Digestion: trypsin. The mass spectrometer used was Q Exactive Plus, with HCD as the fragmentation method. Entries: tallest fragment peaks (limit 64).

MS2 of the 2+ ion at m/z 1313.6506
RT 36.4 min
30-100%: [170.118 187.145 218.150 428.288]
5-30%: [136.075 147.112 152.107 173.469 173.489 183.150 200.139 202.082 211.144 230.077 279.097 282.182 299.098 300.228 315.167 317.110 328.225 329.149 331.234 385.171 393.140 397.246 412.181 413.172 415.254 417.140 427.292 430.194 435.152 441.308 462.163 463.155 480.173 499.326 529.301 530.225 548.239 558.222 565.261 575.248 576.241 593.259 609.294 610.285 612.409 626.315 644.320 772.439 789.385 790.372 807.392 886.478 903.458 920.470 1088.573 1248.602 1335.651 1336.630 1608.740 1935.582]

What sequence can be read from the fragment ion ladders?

The precursor ion at m/z 1313.6506 carries charge 2+, so its neutral mass is 2625.287 Da.

Beginning at water plus a proton (19.018), read the y ions from the C-terminus:
y1 147.112: +128.094 = K
y2 218.150: +71.038 = A
y3 331.234: +113.084 = L/I
y4 428.288: +97.054 = P
y5 499.326: +71.038 = A
y6 612.409: +113.083 = L/I
y7 772.439: +160.030 = C(+57.02)
y8 886.478: +114.039 = N
y10 1088.573: +202.095 = a gap that fits A + M, or T + T (order open)
y11 1248.602: +160.029 = C(+57.02)
y12 1335.651: +87.049 = S
From the last y ion to the intact peptide (MH+): 1290.64 = an unread stretch

b ladder, read from the N-terminal end, beginning with a proton (1.007):
b2 279.097: +278.090 = a gap that fits D + Y, or F + M, or M + M(+15.99) (order open)
b3 393.140: +114.043 = N
b4 480.173: +87.033 = S
b5 593.259: +113.086 = L/I
b ion 807.392: +214.133 = a gap that fits L/I + T (order open)
b ion 920.470: +113.078 = L/I

The complement of y 1335.651 lies 371.18 from b 920.470: an unread stretch

These singly charged ions give only part of the sequence: <278.090>NSL<214.133>L<371.18>SC[Carbamidomethyl]<202.095>NC[Carbamidomethyl]LAPLAK. Leu and Ile weigh the same, so both are written L.

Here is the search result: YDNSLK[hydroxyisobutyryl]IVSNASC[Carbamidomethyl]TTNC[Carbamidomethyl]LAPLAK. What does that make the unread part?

Gap 278.090 -> YD (278.090)
Gap 214.133 -> K[hydroxyisobutyryl] (214.132)
Gap 371.18 -> VSNA (371.180)
Gap 202.095 -> TT (202.095)
Calculated mass 2625.278 Da; observed 2625.287 Da.

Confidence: 90%
Matched peaks: 428.288 -> y(4) | 218.150 -> y(2) | 499.326 -> y(5) | 328.225 -> int. LK[hydroxyisobutyryl] | 415.254 -> int. SLK[hydroxyisobutyryl] | 282.182 -> int. LAP | 136.075 -> immonium Y | 299.098 -> int. DNS-H2O | 300.228 -> int. LK[hydroxyisobutyryl]-CO | 211.144 -> int. PL | 462.163 -> b(4)-H2O | 575.248 -> b(5)-H2O | 183.150 -> int. PL-CO | 480.173 -> b(4) | 393.140 -> b(3) | 886.478 -> y(8) | 565.261 -> a(5) | 317.110 -> int. DNS | 790.372 -> b(6)-NH3 | 807.392 -> b(6) | 772.439 -> y(7) | 202.082 -> int. NS | 529.301 -> int. NSLK[hydroxyisobutyryl] | 230.077 -> int. DN | 430.194 -> int. DNSL | 789.385 -> b(6)-H2O | 397.246 -> int. SLK[hydroxyisobutyryl]-H2O | 441.308 -> int. LK[hydroxyisobutyryl]I | 331.234 -> y(3) | 593.259 -> b(5) | 427.292 -> int. K[hydroxyisobutyryl]IV | 279.097 -> b(2) | 903.458 -> b(7)-NH3 | 463.155 -> b(4)-NH3 | 576.241 -> b(5)-NH3 | 200.139 -> y(2)-H2O | 147.112 -> y(1) | 1248.602 -> y(11) | 612.409 -> y(6) | 1335.651 -> y(12) | 1088.573 -> y(10) | 920.470 -> b(7) | 315.167 -> int. NSL